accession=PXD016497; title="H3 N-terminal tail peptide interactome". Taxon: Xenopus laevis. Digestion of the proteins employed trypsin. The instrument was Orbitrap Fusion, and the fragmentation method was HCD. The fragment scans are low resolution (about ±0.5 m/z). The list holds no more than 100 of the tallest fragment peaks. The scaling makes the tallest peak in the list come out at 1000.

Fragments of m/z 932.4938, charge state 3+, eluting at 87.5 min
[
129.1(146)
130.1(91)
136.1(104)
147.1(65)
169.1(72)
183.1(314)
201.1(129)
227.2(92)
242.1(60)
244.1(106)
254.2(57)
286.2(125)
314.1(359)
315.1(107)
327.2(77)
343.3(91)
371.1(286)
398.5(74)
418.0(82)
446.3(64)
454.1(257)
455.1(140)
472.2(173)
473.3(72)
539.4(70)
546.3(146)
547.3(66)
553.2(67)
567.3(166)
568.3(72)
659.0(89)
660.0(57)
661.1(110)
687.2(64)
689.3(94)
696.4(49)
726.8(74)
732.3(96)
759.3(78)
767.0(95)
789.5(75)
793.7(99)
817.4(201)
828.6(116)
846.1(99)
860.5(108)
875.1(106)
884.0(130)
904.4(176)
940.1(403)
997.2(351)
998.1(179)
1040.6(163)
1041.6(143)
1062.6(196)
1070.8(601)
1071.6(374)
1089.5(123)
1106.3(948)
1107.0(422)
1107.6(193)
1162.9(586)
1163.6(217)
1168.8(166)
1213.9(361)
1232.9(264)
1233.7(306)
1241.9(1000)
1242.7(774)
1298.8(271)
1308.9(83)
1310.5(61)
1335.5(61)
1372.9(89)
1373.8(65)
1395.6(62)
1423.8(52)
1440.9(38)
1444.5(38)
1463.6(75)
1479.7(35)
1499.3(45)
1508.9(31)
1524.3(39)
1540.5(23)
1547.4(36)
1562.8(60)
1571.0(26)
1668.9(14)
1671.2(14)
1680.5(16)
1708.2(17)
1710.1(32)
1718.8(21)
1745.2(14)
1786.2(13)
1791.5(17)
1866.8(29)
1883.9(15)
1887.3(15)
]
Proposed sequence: [+42.0106]-SALGTLAFDEYGRPFIIIKDQDRK 99%
Cleavages seen: 14 of 23; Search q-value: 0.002; Observed mass: 2794.460 Da
Peak labels: 129.1 y1-H2O; 136.1 Imm-Y; 147.1 y1; 183.1 b2-H2O; 201.1 b2; 286.2 a3 or y2-NH3; 314.1 b3; 371.1 b4; 418.0 y3; 454.1 b5-H2O; 472.2 b5; 473.3 b5 iso1; 546.3 y4; 547.3 y4 iso1; 567.3 b6-H2O; 568.3 b6-H2O iso1; 661.1 y5; 789.5 y6; 793.7 y13++ or b21+++; 875.1 y14++; 997.2 y16++; 1070.8 y17++; 1106.3 y18++; 1162.9 y19++; 1241.9 y21++; 1372.9 y11; 1373.8 y11 iso1; 1423.8 b13